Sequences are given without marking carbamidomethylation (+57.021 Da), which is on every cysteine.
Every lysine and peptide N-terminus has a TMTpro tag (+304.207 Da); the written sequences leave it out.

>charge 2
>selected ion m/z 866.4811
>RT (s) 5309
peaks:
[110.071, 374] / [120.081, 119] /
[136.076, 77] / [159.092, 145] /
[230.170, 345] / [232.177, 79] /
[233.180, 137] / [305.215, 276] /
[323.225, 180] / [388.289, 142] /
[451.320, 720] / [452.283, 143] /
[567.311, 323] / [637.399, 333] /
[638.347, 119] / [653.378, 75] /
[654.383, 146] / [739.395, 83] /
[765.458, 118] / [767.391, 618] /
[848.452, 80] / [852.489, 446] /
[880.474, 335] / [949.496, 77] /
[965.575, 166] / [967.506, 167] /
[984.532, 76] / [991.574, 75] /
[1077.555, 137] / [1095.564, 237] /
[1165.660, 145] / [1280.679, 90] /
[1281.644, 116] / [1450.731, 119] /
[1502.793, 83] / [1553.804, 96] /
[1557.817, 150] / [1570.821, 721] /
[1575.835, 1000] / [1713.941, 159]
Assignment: FDAEISQWK, 0.99
Formula: C68[13C]14H124N14[15N]4O22
Calculated mass: 1730.9489 Da
Intensity explained: 54%
Backbone bonds with an ion: 8 of 8
Source protein: E3 SUMO-protein ligase RanBP2 (Ranbp2, A0A8I5YC36)
Location: 1920-1928
Taxon: Rattus norvegicus
Precursor neutral mass: 1730.948 Da
Order not fixed by the main ion series: none
Labelled peaks: [(451.320, "y1"), (637.399, "y2"), (765.458, "y3"), (852.489, "y4"), (965.575, "y5"), (1165.660, "y7"), (1280.679, "y8"), (452.283, "b1"), (567.311, "b2"), (638.347, "b3"), (767.391, "b4"), (880.474, "b5"), (967.506, "b6"), (1095.564, "b7"), (1281.644, "b8"), (949.496, "b6-H2O"), (1077.555, "b7-H2O"), (739.395, "a4"), (120.081, "immonium F"), (159.092, "immonium W"), (305.215, "cleaved tag")]

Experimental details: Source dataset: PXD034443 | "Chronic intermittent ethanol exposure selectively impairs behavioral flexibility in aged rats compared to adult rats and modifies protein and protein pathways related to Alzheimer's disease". The sample analysed here came from Rattus norvegicus. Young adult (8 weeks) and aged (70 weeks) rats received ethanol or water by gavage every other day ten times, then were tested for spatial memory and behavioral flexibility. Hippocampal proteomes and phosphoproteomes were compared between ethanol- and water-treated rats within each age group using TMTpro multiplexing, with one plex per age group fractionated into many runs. Recorded for this sample: material: hippocampus; time: young adult (8 weeks old at start); tmt mix: ethanol gavage and water gavage rats; fraction: 5. Proteins were digested with trypsin. Tandem mass spectra were obtained on Q Exactive HF.